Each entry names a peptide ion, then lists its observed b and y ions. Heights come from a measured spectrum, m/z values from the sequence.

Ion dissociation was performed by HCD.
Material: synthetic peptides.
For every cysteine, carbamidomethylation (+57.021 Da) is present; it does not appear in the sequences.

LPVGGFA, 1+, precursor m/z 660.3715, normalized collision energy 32
    211.144 : 0.860 = b2
    237.123 : 0.120 = y2
    310.213 : 0.340 = b3
    351.166 : 0.090 = y4
    367.234 : 0.200 = b4
    424.255 : 0.210 = b5
    450.235 : 0.090 = y5
    547.287 : 1.000 = y6
    571.324 : 0.270 = b6

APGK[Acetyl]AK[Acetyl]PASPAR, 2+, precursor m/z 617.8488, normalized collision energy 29
    169.097 : 0.090 = b2
    175.119 : 0.050 = y1
    226.119 : 0.030 = b3
    343.209 : 0.100 = y3
    384.722 : 0.010 = y7^2
    396.224 : 0.350 = b4
    430.241 : 0.090 = y4
    467.261 : 0.150 = b5
    501.278 : 0.040 = y5
    505.293 : 0.070 = y9^2
    533.804 : 0.060 = y10^2
    582.330 : 0.970 = y11^2
    598.331 : 1.000 = y6
    637.367 : 0.280 = b6
    768.436 : 0.290 = y7
    805.457 : 0.020 = b8
    839.473 : 0.580 = y8
    892.489 : 0.040 = b9
    1009.579 : 0.050 = y9
    1066.600 : 0.260 = y10

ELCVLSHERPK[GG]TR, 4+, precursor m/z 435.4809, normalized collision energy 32
    175.119 : 0.030 = y1
    346.525 : 0.150 = y7^3
    375.535 : 0.130 = y8^3
    386.233 : 0.060 = y5^2
    413.230 : 0.140 = y9^3
    446.253 : 0.070 = y10^3
    450.754 : 0.130 = y6^2
    499.597 : 0.090 = y11^3
    519.284 : 0.210 = y7^2
    562.800 : 0.780 = y8^2
    615.357 : 0.070 = y4
    619.342 : 1.000 = y9^2
    668.876 : 0.170 = y10^2
    748.891 : 0.030 = y11^2

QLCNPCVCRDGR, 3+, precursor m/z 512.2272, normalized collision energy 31
    175.119 : 0.040 = y1
    232.140 : 0.290 = y2
    242.150 : 0.040 = b2
    332.153 : 0.030 = y5^2
    347.167 : 0.020 = y3
    381.687 : 0.040 = y6^2
    402.181 : 0.010 = b3
    461.703 : 0.060 = y7^2
    510.229 : 1.000 = y8^2
    567.251 : 0.430 = y9^2
    647.266 : 0.800 = y10^2
    680.781 : 0.010 = b11^2
    703.808 : 0.110 = y11^2

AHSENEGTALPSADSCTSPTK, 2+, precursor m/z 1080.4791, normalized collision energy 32
    209.103 : 0.450 = b2
    248.160 : 0.020 = y2
    296.135 : 0.170 = b3
    345.213 : 0.220 = y3
    425.178 : 0.080 = b4
    432.245 : 0.100 = y4
    533.293 : 0.030 = y5
    539.221 : 0.100 = b5
    668.263 : 0.160 = b6
    693.324 : 0.030 = y6
    780.356 : 0.180 = y7
    826.333 : 0.090 = b8
    895.383 : 0.090 = y8
    897.370 : 0.230 = b9
    966.420 : 0.030 = y9
    1010.454 : 0.380 = b10
    1044.961 : 0.040 = y20^2
    1053.452 : 0.070 = y10
    1150.505 : 1.000 = y11
    1263.589 : 0.200 = y12
    1334.626 : 0.120 = y13
    1435.673 : 0.040 = y14
    1492.695 : 0.130 = y15

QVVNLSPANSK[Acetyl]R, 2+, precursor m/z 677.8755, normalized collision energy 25
    175.119 : 0.020 = y1
    228.134 : 0.310 = b2
    327.203 : 0.200 = b3
    357.698 : 0.020 = y6^2
    432.257 : 0.010 = y3
    441.246 : 0.070 = b4
    546.299 : 0.020 = y4
    554.330 : 0.110 = b5
    564.312 : 0.060 = y10^2
    617.337 : 0.020 = y5
    641.362 : 0.110 = b6
    714.389 : 1.000 = y6
    801.421 : 0.910 = y7
    914.505 : 0.210 = y8
    1028.548 : 0.410 = y9
    1127.617 : 0.440 = y10

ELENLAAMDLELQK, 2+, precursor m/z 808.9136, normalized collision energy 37
    147.113 : 0.230 = y1
    243.134 : 1.000 = b2
    275.171 : 0.400 = y2
    372.177 : 0.220 = b3
    388.255 : 0.810 = y3
    486.219 : 0.160 = b4
    517.298 : 0.470 = y4
    599.304 : 0.150 = b5
    630.382 : 0.430 = y5
    670.341 : 0.040 = b6
    741.378 : 0.010 = b7
    745.409 : 0.290 = y6
    872.418 : 0.030 = b8
    876.450 : 0.310 = y7
    947.487 : 0.460 = y8
    987.445 : 0.020 = b9
    1018.524 : 0.520 = y9
    1131.608 : 0.080 = y10
    1245.651 : 0.050 = y11
    1374.693 : 0.020 = y12

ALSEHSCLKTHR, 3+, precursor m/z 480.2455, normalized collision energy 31
    175.119 : 0.110 = y1
    185.128 : 0.130 = b2
    272.160 : 0.010 = b3
    312.178 : 0.030 = y2
    413.226 : 0.110 = y3
    451.237 : 0.080 = y7^2
    519.767 : 0.360 = y8^2
    538.262 : 0.010 = b5
    541.320 : 0.060 = y4
    584.288 : 0.110 = y9^2
    627.804 : 1.000 = y10^2
    632.809 : 0.040 = b11^2
    654.405 : 0.030 = y5
    684.346 : 0.090 = y11^2
    785.325 : 0.010 = b7
    814.435 : 0.060 = y6
    901.467 : 0.130 = y7
    1038.526 : 0.010 = y8

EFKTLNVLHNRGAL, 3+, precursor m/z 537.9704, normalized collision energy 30
    132.102 : 0.130 = y1
    277.118 : 0.040 = b2
    334.185 : 0.410 = y6^2
    367.198 : 0.010 = b6^2
    390.727 : 0.170 = y7^2
    405.213 : 0.010 = b3
    416.262 : 0.030 = y4
    440.262 : 0.150 = y8^2
    497.283 : 0.140 = y9^2
    506.261 : 0.020 = b4
    530.305 : 0.410 = y5
    541.803 : 0.010 = b9^2
    553.825 : 0.230 = y10^2
    604.349 : 0.650 = y11^2
    667.363 : 1.000 = y6
    668.396 : 0.660 = y12^2
    733.388 : 0.080 = b6
    740.905 : 0.030 = b13^2
    741.931 : 0.030 = y13^2
    780.448 : 0.260 = y7
    832.456 : 0.070 = b7
    879.516 : 0.040 = y8
    993.559 : 0.040 = y9